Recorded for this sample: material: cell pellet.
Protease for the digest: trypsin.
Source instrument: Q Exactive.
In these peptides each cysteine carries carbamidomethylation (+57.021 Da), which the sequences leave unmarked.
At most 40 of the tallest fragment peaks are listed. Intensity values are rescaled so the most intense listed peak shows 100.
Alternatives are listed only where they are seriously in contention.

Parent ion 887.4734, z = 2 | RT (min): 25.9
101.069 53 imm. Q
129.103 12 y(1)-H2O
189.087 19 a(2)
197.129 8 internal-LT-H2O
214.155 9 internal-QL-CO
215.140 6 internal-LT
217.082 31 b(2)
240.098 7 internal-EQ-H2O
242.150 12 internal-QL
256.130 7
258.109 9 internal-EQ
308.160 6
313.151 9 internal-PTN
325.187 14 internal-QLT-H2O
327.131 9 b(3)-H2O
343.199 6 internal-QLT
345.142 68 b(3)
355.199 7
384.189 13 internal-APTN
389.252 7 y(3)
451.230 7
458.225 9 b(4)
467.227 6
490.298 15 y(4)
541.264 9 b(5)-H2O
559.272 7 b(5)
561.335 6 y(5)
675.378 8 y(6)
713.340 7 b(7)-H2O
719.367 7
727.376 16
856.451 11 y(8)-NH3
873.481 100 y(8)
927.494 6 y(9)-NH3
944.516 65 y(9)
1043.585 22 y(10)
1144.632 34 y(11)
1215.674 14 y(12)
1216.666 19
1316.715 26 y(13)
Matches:
* SEQLTATVAPTNATNKK - very strong, 99%
Modifications: none; Molecular formula: C74H128N22O28; Precursor mass error: +3.0 ppm; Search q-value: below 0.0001; Observed mass: 1772.932 Da; Order not fixed by the main ion series: S1-E2, P10-T11, N15-K17